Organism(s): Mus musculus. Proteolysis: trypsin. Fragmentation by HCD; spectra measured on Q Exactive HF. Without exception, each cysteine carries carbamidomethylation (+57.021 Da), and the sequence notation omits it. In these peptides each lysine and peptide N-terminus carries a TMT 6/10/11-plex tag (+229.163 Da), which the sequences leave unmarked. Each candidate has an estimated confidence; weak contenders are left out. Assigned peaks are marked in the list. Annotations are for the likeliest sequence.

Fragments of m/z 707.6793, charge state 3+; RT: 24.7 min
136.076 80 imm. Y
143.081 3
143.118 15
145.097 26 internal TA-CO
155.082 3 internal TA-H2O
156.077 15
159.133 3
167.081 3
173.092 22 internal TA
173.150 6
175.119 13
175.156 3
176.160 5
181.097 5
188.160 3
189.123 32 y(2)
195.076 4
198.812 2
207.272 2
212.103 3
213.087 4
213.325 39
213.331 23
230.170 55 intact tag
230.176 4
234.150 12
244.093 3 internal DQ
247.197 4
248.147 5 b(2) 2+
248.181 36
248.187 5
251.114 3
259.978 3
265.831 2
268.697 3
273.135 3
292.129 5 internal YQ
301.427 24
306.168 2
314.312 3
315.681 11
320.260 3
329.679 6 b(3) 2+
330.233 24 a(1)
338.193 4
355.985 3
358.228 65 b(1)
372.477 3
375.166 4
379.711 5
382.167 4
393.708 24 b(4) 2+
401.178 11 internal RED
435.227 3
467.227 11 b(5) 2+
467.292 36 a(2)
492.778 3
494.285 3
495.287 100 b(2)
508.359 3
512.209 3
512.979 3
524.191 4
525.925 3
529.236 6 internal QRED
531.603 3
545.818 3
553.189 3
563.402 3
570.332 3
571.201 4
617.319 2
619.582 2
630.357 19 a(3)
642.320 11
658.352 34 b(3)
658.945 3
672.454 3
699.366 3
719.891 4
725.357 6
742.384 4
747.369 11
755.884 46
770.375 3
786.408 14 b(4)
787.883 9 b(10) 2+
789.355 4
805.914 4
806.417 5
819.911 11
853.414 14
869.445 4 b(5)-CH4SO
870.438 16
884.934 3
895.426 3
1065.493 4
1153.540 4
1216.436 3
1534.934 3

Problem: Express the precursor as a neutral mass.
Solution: In daltons, 2120.016, from (m/z − 1.00728) × 3.

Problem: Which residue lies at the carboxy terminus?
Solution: V (valine).

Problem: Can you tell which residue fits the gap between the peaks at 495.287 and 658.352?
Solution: The gap equals 163.065 and corresponds to tyrosine (Y), which has a residue mass of 163.063.

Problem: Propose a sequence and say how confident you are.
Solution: QHYQM[Oxidation]IQREDQETAV, probability 99%

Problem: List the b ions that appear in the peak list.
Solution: b1, b2, b3, b4, b5 and b10.

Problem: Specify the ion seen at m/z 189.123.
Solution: That's y(2) at m/z 189.123, in other words the last 2 residues (AV), charge 1+.

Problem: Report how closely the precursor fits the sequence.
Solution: Theory gives m/z 707.6793; the error is then +0.1 ppm.

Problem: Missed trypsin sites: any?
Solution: No cut occurred after R8, so the count is 1.